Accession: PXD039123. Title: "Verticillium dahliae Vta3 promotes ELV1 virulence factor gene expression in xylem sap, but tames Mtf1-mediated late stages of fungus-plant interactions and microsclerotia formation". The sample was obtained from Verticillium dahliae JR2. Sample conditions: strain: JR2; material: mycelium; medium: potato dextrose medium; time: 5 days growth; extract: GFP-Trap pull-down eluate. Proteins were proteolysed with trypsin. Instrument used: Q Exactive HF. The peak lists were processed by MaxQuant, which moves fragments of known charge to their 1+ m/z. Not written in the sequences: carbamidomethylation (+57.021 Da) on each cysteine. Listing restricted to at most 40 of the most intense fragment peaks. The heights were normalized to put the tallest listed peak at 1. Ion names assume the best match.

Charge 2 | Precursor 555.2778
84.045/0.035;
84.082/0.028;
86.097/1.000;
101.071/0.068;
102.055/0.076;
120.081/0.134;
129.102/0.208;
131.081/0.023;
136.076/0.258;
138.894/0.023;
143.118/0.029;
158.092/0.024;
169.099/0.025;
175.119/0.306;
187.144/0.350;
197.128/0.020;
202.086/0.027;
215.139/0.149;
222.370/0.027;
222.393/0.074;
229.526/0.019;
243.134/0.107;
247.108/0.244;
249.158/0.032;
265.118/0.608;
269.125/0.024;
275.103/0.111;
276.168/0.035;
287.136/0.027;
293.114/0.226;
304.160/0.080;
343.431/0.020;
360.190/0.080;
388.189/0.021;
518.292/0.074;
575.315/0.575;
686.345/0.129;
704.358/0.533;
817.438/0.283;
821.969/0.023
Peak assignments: 175.119: y1; 304.160: y2; 518.292: y4; 575.315: y5; 704.358: y6; 817.438: y7; 293.114: b2; 158.092: y1-NH3; 287.136: y2-NH3; 686.345: y6-H2O; 275.103: b2-H2O; 388.189: b3-H2O; 102.055: a1; 265.118: a2; 187.144: TI-CO internal; 197.128: TI-H2O internal; 215.139: TI internal; 243.134: IE internal; 84.045: E-H2O immonium; 86.097: L/I immonium; 136.076: Y immonium
Assignment: EYIEGTIER (firm)
Theoretical neutral mass: 1108.5401 Da
Precursor error: +0.9 ppm
Bond coverage: 6 of 8
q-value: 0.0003
Order not shown by the fragments: E1-Y2, T6-I7